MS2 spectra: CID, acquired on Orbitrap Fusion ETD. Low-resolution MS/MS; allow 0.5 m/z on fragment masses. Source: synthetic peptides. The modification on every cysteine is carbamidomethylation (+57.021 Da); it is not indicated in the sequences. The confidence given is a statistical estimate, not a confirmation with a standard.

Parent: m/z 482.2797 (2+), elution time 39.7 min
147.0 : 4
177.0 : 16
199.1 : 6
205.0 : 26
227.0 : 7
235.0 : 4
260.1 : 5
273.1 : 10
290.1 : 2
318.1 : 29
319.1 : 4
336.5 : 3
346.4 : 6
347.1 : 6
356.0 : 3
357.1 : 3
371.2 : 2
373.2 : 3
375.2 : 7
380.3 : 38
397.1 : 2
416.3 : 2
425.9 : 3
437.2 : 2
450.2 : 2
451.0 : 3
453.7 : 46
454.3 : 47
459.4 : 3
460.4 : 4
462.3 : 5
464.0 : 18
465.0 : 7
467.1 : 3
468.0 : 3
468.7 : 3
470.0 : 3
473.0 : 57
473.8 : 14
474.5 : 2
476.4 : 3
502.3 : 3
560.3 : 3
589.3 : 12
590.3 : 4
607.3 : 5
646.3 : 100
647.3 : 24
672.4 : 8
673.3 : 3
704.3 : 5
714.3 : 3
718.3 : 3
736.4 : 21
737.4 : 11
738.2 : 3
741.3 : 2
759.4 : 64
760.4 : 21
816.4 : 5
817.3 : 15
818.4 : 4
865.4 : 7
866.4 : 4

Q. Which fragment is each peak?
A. 147.0 [y1 +K], 260.1 [y2 +L], 373.2 [y3 +I], 502.3 [y4 +E], 589.3 [y5 +S], 646.3 [y6 +G], 759.4 [y7 +I], 380.3 [y7(2+)], 816.4 [y8 +G], 205.0 [b2 +FG], 318.1 [b3 +I], 375.2 [b4 +G], 704.3 [b7 +SEI], 817.3 [b8 +L], 741.3 [y7-H2O], 177.0 [a2], 290.1 [a3], 347.1 [a4], 473.0 [precursor-H2O(2+)], 590.3 [y5 13C], 647.3 [y6 13C], 760.4 [y7 13C], 818.4 [b8 13C]

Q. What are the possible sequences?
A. FGIGSEILK (prob. 0.99)

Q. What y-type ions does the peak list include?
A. y1, y2, y3, y4, y5, y6, y7 and y8.

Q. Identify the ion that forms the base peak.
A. You are looking at y6 at m/z 646.3, which corresponds to the last 6 residues (GSEILK), charge 1+.

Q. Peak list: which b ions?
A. b2, b3, b4, b7 and b8.